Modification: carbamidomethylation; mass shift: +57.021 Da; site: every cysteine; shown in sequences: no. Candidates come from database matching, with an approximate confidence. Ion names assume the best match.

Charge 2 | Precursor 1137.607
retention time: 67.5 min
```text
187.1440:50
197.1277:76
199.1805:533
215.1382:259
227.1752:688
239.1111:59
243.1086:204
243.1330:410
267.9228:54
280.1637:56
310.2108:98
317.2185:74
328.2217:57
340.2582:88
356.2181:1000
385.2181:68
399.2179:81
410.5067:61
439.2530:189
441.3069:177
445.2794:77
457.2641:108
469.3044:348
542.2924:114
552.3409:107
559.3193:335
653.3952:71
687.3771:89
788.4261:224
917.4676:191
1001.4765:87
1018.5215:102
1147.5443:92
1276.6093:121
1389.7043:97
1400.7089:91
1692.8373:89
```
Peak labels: 187.1440 [int IT-CO], 197.1277 [int IT-H2O], 199.1805 [a2], 215.1382 [int IT], 227.1752 [b2], 243.1086 [int QN], 243.1330 [int LE], 317.2185 [y3], 328.2217 [a3], 356.2181 [b3], 441.3069 [a4], 445.2794 [y4], 457.2641 [int EIIT], 469.3044 [b4], 542.2924 [y5-NH3], 559.3193 [y5], 687.3771 [y6], 788.4261 [y7], 917.4676 [y8], 1001.4765 [y9-NH3], 1018.5215 [y9], 1147.5443 [y10], 1276.6093 [y11], 1389.7043 [y12], 1692.8373 [y15]
Plausible peptides:
#1 LLEIITTTIEETETQNQGIK [0.99]
Matched intensity: 85%
Bonds covered: 14 of 19
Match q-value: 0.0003
Protein match: Epiplakin (EPPK1, P58107)
Protein positions: 1827-1846
Taxon: Homo sapiens
Order not fixed by the main ion series: G18-K20

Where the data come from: Taxonomy: Homo sapiens. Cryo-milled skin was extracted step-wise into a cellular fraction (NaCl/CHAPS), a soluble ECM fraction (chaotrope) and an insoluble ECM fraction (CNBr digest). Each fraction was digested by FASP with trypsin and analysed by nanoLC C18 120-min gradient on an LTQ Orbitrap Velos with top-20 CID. Sample conditions: material: skin, inner arm (sun-protected). For digestion, trypsin was used. Acquisition was done on LTQ Orbitrap Velos.